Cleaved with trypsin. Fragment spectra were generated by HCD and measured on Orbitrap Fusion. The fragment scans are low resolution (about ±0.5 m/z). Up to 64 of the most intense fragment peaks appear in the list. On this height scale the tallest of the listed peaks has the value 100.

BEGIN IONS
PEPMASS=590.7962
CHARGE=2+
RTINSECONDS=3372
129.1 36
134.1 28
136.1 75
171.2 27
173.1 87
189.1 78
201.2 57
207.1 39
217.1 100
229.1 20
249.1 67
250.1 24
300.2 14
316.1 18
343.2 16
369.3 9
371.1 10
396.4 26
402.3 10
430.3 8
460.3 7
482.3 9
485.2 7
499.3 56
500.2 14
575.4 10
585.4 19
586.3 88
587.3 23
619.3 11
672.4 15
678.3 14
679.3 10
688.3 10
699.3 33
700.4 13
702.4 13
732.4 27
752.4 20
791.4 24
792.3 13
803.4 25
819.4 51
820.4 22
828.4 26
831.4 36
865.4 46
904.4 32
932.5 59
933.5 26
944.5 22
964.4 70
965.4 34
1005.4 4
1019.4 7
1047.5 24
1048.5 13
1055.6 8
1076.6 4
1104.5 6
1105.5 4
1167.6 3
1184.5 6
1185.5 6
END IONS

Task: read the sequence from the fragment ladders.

Precursor m/z 590.7962, charge 2+, neutral mass 1179.578 Da.

y series, reading in from the C-terminus, initial value water plus a proton (19.018):
y1 134.1: +115.1 = D
y2 249.1: +115.0 = D
y? 752.4: +503.3 = an unread stretch
y? 865.4: +113.0 = L/I
y? 964.4: +99.0 = V
Whole peptide (MH+) minus the last y ion: 216.2 = possibly C + L/I, or D + T, or E + S (order not shown)

With a proton (1.007) as the starting point, the b ladder from the N-terminus reads:
b2 217.1: +216.1 = possibly C + L/I, or D + T, or E + S (order not shown)
b3 316.1: +99.0 = V
b5 585.4: +269.3 = possibly L/I + R (order not shown)
b6 672.4: +87.0 = S
b7 819.4: +147.0 = F
b8 932.5: +113.1 = L/I
b9 1047.5: +115.0 = D
From the last b ion to the whole peptide (MH+ - H2O): 115.1 = D

Joining the ladders at b 585.4 and y 752.4: 156.2 = R

So far the sequence reads [216.1]VLRSFLDD, with masses in place of the unread parts. I and L are not distinguished.

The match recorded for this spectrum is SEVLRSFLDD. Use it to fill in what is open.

SE accounts for the 216.1 gap (calc. 216.075).
Its calculated mass is 1179.577 Da, and the precursor gives 1179.578.

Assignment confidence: high, 99%
Annotation:
134.1: y1
249.1: y2
752.4: y6
865.4: y7
964.4: y8
217.1: b2
316.1: b3
585.4: b5
672.4: b6
819.4: b7
932.5: b8
1047.5: b9
1076.6: y9-NH3
189.1: a2
820.4: b7+i
933.5: b8+i
965.4: y8+i
1048.5: b9+i